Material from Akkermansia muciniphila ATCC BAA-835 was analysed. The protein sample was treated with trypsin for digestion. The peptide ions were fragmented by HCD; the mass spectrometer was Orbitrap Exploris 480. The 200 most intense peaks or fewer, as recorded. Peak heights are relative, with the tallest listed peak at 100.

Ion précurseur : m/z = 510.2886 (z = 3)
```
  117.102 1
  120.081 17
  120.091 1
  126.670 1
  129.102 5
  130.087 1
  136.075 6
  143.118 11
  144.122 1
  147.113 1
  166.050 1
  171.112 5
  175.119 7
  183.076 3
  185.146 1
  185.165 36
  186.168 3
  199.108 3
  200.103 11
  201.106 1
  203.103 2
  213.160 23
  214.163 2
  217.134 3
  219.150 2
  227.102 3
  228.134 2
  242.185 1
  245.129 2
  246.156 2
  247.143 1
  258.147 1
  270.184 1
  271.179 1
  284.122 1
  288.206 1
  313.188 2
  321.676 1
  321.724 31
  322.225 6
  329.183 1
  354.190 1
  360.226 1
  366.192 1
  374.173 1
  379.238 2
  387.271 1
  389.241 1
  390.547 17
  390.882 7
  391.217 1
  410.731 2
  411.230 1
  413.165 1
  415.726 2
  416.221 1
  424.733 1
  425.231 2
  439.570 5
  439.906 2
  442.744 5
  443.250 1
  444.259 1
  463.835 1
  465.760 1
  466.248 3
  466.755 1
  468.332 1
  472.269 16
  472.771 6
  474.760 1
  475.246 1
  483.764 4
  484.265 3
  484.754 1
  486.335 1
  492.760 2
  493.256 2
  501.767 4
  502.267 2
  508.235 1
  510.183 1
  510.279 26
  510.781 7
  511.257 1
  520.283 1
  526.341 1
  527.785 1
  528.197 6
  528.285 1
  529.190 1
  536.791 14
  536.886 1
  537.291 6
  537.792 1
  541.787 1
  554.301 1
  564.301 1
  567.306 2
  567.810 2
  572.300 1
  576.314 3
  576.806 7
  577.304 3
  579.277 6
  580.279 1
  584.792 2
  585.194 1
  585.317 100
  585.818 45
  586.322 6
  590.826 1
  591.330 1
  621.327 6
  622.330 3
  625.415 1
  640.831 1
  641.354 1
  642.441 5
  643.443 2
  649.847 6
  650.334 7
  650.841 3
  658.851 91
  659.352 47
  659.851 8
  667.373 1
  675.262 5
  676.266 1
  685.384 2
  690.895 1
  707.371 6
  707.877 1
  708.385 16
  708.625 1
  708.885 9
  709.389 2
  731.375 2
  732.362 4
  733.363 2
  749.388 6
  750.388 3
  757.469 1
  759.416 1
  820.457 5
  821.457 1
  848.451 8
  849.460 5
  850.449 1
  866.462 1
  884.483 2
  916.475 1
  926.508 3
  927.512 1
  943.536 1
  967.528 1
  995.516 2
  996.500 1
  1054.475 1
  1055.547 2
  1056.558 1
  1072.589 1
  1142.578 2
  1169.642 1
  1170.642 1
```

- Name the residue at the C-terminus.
  It is arginine (R).

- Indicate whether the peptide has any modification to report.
  No modifications to list.

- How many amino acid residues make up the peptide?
  The peptide is 13 residues long.

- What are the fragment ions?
  175.119 y1; 288.206 y2; 387.271 y3; 642.441 y5; 321.724 y5++; 757.469 y6; 379.238 y6++; 943.536 y8; 472.269 y8++; 536.791 y9++; 585.317 y10++; 390.547 y10+++; 658.851 y11++; 439.570 y11+++; 708.385 y12++; 213.160 b2; 360.226 b3; 1142.578 b10; 621.327 b11++; 271.179 y2-NH3; 526.341 y4-NH3; 625.415 y5-NH3; 926.508 y8-NH3; 1055.547 y9-NH3; 527.785 y9-H2O++; 576.314 y10-H2O++; 576.806 y10-NH3++; 649.847 y11-H2O++; 650.334 y11-NH3++; 185.165 a2; 199.108 internal PE-CO; 217.134 internal FP-CO; 219.150 internal VF-CO; 227.102 internal PE; 245.129 internal FP; 247.143 internal VF; 284.122 internal PEG; 374.173 internal FPE; 413.165 internal PEGE; 468.332 internal VRVL; 528.197 internal PEGED; 120.081 imm(F); 186.168 a2 isotope; 214.163 b2 isotope; 322.225 y5++ isotope; 390.882 y10+++ isotope; 391.217 y10+++ 2nd isotope; 439.906 y11+++ isotope; 472.771 y8++ isotope; 528.285 y9-H2O++ isotope; 537.291 y9++ isotope; 537.792 y9++ 2nd isotope; 577.304 y10-NH3++ isotope; 585.818 y10++ isotope; 586.322 y10++ 2nd isotope; 643.443 y5 isotope; 650.841 y11-NH3++ isotope; 659.352 y11++ isotope; 659.851 y11++ 2nd isotope; 708.885 y12++ isotope; 709.389 y12++ 2nd isotope; 927.512 y8-NH3 isotope; 1056.558 y9-NH3 isotope

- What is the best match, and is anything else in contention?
  IVFPEGEDVRVLR
Probability: 99%